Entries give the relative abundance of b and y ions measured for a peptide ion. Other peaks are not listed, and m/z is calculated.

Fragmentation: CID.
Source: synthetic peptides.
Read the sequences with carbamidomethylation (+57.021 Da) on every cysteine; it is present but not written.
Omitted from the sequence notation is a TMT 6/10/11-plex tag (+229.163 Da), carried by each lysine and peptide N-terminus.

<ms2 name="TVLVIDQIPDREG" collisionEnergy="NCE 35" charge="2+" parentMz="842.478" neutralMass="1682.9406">
<Mz>331.218 343.677 361.183 430.286 543.370 571.296 573.263 642.439 677.372 686.347 740.440 755.523 804.962 814.405 870.550 929.432 998.608 1042.516 1111.692 1141.585 1254.669 1323.772 1353.737</Mz>
<intensity>100 120 200 190 320 20 240 380 20 70 190 250 320 909 999 150 230 220 280 200 180 100 100</intensity>
<assignment>"b1" "y6++" "y3" "b2" "b3" "y10++" "y5" "b4" "y12++" "y6" "b11++" "b5" "b12++" "y7" "b6" "y8" "b7" "y9" "b8" "y10" "y11" "b10" "y12"</assignment>
</ms2>

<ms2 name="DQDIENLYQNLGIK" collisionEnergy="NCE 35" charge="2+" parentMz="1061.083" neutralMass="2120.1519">
<Mz>345.197 376.276 473.256 489.360 546.381 588.283 589.361 659.465 701.367 767.446 773.508 824.959 830.409 888.988 901.567 944.452 1064.630 1177.714 1220.600 1291.757 1348.658 1420.800 1462.701 1533.884 1575.785 1632.807 1648.911 1745.891 1776.969</Mz>
<intensity>140 440 150 230 410 999 160 290 280 20 320 30 450 30 260 549 60 180 300 350 240 240 180 400 230 170 60 250 70</intensity>
<assignment>"b1" "y1" "b2" "y2" "y3" "b3" "y8++" "y4" "b4" "y11++" "y5" "y12++" "b5" "y13++" "y6" "b6" "y7" "y8" "b8" "y9" "b9" "y10" "b10" "y11" "b11" "b12" "y12" "b13" "y13"</assignment>
</ms2>

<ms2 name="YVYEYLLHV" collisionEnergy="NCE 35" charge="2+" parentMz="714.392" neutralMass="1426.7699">
<Mz>255.145 368.229 393.234 481.313 492.302 644.377 655.853 784.408 936.483 947.471 1035.551 1060.555 1173.639</Mz>
<intensity>220 60 20 20 20 70 999 170 10 220 10 490 969</intensity>
<assignment>"y2" "y3" "b1" "y4" "b2" "y5" "b8++" "b4" "y7" "b5" "y8" "b6" "b7"</assignment>
</ms2>

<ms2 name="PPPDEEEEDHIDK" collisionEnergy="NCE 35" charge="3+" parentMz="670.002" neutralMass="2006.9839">
<Mz>371.226 376.276 428.740 491.303 493.261 557.783 604.387 622.304 636.355 686.825 702.809 741.446 759.352 765.398 792.865 816.865 841.391 856.473 894.441 985.515 1023.483 1114.558 1152.526 1267.553 1372.643 1404.612</Mz>
<intensity>280 549 120 999 90 150 669 90 390 170 949 160 290 170 60 290 240 60 210 30 160 20 150 410 10 10</intensity>
<assignment>"y4++" "y1" "y5++" "y2" "y6++" "y7++" "y3" "y8++" "b4" "y9++" "b10++" "y4" "b11++" "b5" "y11++" "b12++" "y12++" "y5" "b6" "y6" "b7" "y7" "b8" "b9" "y9" "b10"</assignment>
</ms2>

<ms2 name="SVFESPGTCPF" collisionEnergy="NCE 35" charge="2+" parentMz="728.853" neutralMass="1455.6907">
<Mz>263.139 416.271 423.170 524.217 563.339 581.239 678.292 692.382 765.324 779.414 894.366 933.488 1034.536 1041.435 1194.566</Mz>
<intensity>390 50 200 20 60 20 919 270 210 999 30 40 270 20 779</intensity>
<assignment>"y2" "b2" "y3" "y4" "b3" "y5" "y6" "b4" "y7" "b5" "y8" "b7" "b8" "y9" "b9"</assignment>
</ms2>

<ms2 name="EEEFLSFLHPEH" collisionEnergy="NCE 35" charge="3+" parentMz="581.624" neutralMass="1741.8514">
<Mz>260.119 285.119 316.661 359.213 382.172 390.195 433.711 488.255 490.253 519.231 563.788 617.298 628.309 632.315 681.351 692.830 729.877 764.366 779.383 794.398 866.416 877.450 964.482 979.500 1111.551 1224.635</Mz>
<intensity>70 80 70 20 569 110 290 60 120 270 190 470 40 310 559 20 90 999 290 849 649 280 190 50 140 180</intensity>
<assignment>"y4++" "y2" "y5++" "b1" "y3" "y6++" "y7++" "b2" "y8++" "y4" "y9++" "b3" "y10++" "y5" "b9++" "y11++" "b10++" "b4" "y6" "b11++" "y7" "b5" "b6" "y8" "b7" "b8"</assignment>
</ms2>

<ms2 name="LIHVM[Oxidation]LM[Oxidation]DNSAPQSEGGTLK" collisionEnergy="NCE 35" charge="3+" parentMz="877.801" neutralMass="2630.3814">
<Mz>297.202 343.254 346.736 376.276 420.254 456.338 476.796 489.360 550.314 573.322 590.407 593.397 607.827 608.840 647.429 652.356 664.849 692.466 704.450 708.365 709.378 743.883 792.410 833.493 839.501 840.409 856.439 899.955 920.525 952.585 964.476 970.469 992.987 1021.498 1048.584 1072.022 1088.532 1099.620 1128.564 1145.074 1145.636 1214.647 1216.673 1303.706 1328.690 1415.722 1417.748 1486.760 1532.775</Mz>
<intensity>10 20 10 140 50 50 50 100 70 450 70 90 170 100 120 20 300 100 519 230 70 390 40 170 70 40 180 10 320 50 250 10 70 70 40 70 40 30 130 30 999 40 80 40 20 30 40 270 10</intensity>
<assignment>"b3++" "b1" "b4++" "y1" "b5++" "b2" "b6++" "y2" "b7++" "y9++" "y3" "b3" "b8++" "y10++" "y4" "y11++" "b9++" "b4" "y5" "b10++" "y12++" "b11++" "b12++" "y6" "b5" "y14++" "b13++" "b14++" "y7" "b6" "b15++" "y16++" "b16++" "b17++" "y8" "b18++" "y18++" "b7" "b19++" "y19++" "y9" "b8" "y10" "y11" "b9" "b10" "y12" "b11" "y13"</assignment>
</ms2>

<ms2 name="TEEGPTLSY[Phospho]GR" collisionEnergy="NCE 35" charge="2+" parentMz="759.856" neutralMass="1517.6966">
<Mz>232.140 331.218 388.671 460.260 475.170 562.202 589.303 594.750 646.325 675.286 743.377 776.334 844.425 873.387 930.408 957.509 1044.541 1059.451 1188.493 1287.571 1344.592</Mz>
<intensity>20 180 20 450 60 300 959 20 330 170 50 90 210 300 999 330 130 80 50 30 120</intensity>
<assignment>"y2" "b1" "y6++" "b2" "y3" "y4" "b3" "y10++" "b4" "y5" "b5" "y6" "b6" "y7" "y8" "b7" "b8" "y9" "y10" "b9" "b10"</assignment>
</ms2>

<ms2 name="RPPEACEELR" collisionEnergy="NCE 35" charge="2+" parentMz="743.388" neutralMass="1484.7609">
<Mz>288.203 386.271 417.246 550.756 599.790 656.332 706.319 709.419 777.356 780.457 906.399 940.487 1003.451 1069.530 1100.504 1198.572 1311.656</Mz>
<intensity>220 370 80 20 60 80 20 120 170 10 30 20 20 160 999 490 100</intensity>
<assignment>"y2" "b1" "y3" "y9++" "b8++" "b9++" "y5" "b4" "y6" "b5" "y7" "b6" "y8" "b7" "y9" "b8" "b9"</assignment>
</ms2>

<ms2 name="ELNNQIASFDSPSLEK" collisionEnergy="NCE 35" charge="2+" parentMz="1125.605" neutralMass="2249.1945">
<Mz>359.213 376.276 472.297 505.318 586.340 618.402 700.383 705.434 802.487 828.441 889.519 941.525 1004.546 1012.562 1099.594 1151.615 1238.647 1246.663 1309.684 1361.690 1422.768 1448.722 1550.826 1632.807 1664.869 1745.891 1778.912 1874.933 1891.996</Mz>
<intensity>40 90 40 60 60 40 100 60 260 300 999 320 180 290 110 120 250 60 340 679 110 110 30 10 30 20 40 60 30</intensity>
<assignment>"b1" "y1" "b2" "y2" "b3" "y3" "b4" "y4" "y5" "b5" "y6" "b6" "y7" "b7" "b8" "y8" "y9" "b9" "y10" "b10" "y11" "b11" "y12" "b13" "y13" "b14" "y14" "b15" "y15"</assignment>
</ms2>

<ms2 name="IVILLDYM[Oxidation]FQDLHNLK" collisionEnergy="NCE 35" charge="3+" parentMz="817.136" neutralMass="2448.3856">
<Mz>343.254 370.734 376.276 427.276 442.323 489.360 555.407 603.403 622.353 668.491 695.871 740.462 777.403 781.575 853.546 891.458 896.602 924.002 948.000 968.573 981.024 1004.542 1037.566 1054.077 1059.665 1096.631 1206.701 1243.700</Mz>
<intensity>182 182 454 91 182 454 272 999 182 363 182 908 545 363 182 182 908 454 182 363 363 91 272 91 272 91 182 91</intensity>
<assignment>"b1" "y4++" "y1" "y5++" "b2" "y2" "b3" "y3" "y8++" "b4" "y9++" "y4" "y10++" "b5" "y5" "y12++" "b6" "b13++" "y13++" "y6" "b14++" "y14++" "b15++" "y15++" "b7" "y7" "b8" "y8"</assignment>
</ms2>

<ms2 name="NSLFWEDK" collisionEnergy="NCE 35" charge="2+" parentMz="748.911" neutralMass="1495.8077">
<Mz>344.213 376.276 403.716 431.245 491.303 544.329 577.308 620.345 691.398 806.425 877.477 953.493 1006.520 1066.577 1121.547 1153.609</Mz>
<intensity>160 999 90 270 260 390 80 230 460 450 200 539 260 170 959 180</intensity>
<assignment>"b1" "y1" "y4++" "b2" "y2" "b3" "y7++" "y3" "b4" "y4" "b5" "y5" "b6" "y6" "b7" "y7"</assignment>
</ms2>